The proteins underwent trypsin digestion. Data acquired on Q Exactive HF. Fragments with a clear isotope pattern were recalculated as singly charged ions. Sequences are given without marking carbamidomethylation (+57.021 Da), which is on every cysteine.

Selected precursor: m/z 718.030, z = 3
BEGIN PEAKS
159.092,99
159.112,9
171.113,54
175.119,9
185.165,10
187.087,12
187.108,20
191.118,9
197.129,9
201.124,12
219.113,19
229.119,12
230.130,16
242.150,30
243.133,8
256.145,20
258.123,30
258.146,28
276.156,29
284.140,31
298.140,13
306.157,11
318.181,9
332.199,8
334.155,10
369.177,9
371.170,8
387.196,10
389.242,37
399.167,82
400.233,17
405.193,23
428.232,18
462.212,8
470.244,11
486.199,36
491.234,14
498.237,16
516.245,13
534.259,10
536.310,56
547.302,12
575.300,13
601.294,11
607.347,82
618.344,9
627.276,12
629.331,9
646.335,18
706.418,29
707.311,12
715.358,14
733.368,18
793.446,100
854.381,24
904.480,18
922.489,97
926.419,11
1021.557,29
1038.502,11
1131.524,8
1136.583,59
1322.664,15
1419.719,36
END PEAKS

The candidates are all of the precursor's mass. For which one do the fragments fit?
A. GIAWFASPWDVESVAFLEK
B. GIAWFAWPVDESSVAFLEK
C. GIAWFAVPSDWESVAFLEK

Answer: A
Counting the matched b and y ions gives 18 for A, 11 for B and 12 for C.

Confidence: secure, 99%
Peak identities:
159.092 Imm-W
159.112 internal-SV-CO
171.113 b2+
187.108 internal-SV
191.118 internal-FA-CO
201.124 internal-VE-CO
219.113 internal-FA
229.119 internal-VE
230.130 internal-AW-CO
242.150 b3+
243.133 internal-LE
256.145 internal-PW-CO
258.123 internal-AW
258.146 y2-H2O+
276.156 y2+
284.140 internal-PW
318.181 internal-VAF
332.199 internal-AFL
334.155 internal-WF
371.170 internal-SPW
389.242 y3+
399.167 internal-PWD
400.233 a4+
405.193 internal-AWF
428.232 b4+
486.199 internal-SPWD
498.237 internal-PWDV
536.310 y4+
547.302 a5+
575.300 b5+
607.347 y5+
618.344 a6+
627.276 internal-PWDVE
646.335 b6+
706.418 y6+
715.358 b7-H2O+
733.368 b7+
793.446 y7+
904.480 y8-H2O+
922.489 y8+
1021.557 y9+
1131.524 b10+
1136.583 y10+
1322.664 y11+
1419.719 y12+